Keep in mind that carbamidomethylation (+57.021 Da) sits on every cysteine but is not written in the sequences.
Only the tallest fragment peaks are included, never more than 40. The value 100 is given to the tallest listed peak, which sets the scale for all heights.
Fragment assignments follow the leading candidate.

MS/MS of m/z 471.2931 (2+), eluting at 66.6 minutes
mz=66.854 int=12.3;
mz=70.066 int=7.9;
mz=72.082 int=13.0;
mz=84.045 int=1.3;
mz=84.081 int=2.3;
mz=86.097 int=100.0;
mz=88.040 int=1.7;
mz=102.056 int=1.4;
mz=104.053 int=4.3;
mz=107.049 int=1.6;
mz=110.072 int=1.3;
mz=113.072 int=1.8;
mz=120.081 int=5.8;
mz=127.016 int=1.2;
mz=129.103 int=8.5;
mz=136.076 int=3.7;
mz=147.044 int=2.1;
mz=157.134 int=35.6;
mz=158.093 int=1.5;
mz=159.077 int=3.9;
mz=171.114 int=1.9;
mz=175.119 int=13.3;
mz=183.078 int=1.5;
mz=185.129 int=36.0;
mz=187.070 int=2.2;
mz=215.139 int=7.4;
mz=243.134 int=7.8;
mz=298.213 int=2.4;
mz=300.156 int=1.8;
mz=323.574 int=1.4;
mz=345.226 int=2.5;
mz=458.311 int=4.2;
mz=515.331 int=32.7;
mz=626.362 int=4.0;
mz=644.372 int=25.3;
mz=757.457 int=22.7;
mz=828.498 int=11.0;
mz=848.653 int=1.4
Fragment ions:
175.12	y1 +R
345.23	y3 +AV
458.31	y4 +L
515.33	y5 +G
644.37	y6 +E
757.46	y7 +L
828.50	y8 +A
185.13	b2 +LA
298.21	b3 +L
158.09	y1-NH3
626.36	y6-H2O
157.13	a2
159.08	int(EG-CO)
171.11	int(GL)
187.07	int(EG)
215.14	int(LE-CO)
243.13	int(LE)
300.16	int(LEG)
72.08	immonium V
84.05	immonium E-H2O
86.10	immonium L/I
102.06	immonium E
Rank 1: LALEGLAVR (99%)
From protein: Transcriptional regulator, GntR family (Pden_0470, A1AZ88); Protein positions: 115-123; Species: Paracoccus denitrificans; Observed mass: 940.572 Da

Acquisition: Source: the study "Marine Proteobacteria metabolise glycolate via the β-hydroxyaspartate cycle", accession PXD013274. Species sampled: Paracoccus denitrificans PD1222. Conditions of this sample: strain: PD1222; material: cells; time: mid-exponential phase; extract: SDS lysate, tryptic peptides (SP3). Proteins were digested with trypsin. These spectra were measured on Q Exactive.